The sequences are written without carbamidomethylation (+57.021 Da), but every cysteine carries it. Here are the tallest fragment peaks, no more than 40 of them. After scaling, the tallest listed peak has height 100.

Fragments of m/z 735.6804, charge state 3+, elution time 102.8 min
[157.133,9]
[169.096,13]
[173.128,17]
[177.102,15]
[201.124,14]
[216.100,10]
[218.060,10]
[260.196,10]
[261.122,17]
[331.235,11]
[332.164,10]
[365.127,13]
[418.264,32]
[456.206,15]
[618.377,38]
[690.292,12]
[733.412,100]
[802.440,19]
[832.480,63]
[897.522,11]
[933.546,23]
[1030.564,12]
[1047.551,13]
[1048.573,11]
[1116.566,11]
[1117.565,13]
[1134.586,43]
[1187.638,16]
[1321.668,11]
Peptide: ANM[+15.9949]GFGICGFSNTVDSLSAIK
P(correct): 90%
Mods: oxidation on M3 | Error: -2.2 ppm | Intensity explained: 65% | Backbone bonds with an ion: 8 of 20 | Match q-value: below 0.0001 | Species: Streptococcus mutans | Observed mass: 2204.019 Da | Order not shown by the fragments: A1-F10, N12-T13, S16-L17, I20-K21
Annotated peaks:
  201.124 y4-NH3^2
  218.060 int CG
  260.196 y2
  331.235 y3
  365.127 int CGF
  418.264 y4
  618.377 y6
  690.292 b7-NH3
  733.412 y7
  832.480 y8
  1047.551 y10
  1117.565 y11-NH3
  1134.586 y11
  1321.668 y13-NH3

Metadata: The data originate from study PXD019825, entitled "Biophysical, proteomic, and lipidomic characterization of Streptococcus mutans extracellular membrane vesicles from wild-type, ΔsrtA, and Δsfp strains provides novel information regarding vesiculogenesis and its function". Source organism: Streptococcus mutans serotype C. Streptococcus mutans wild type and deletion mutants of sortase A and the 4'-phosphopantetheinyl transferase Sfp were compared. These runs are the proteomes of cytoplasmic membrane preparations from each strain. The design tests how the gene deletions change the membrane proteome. Conditions of this sample: material: cytoplasmic membrane; medium: Terleckyj defined medium; genotype: sfp deletion. Digestion protease: trypsin. Acquired on Q Exactive HF.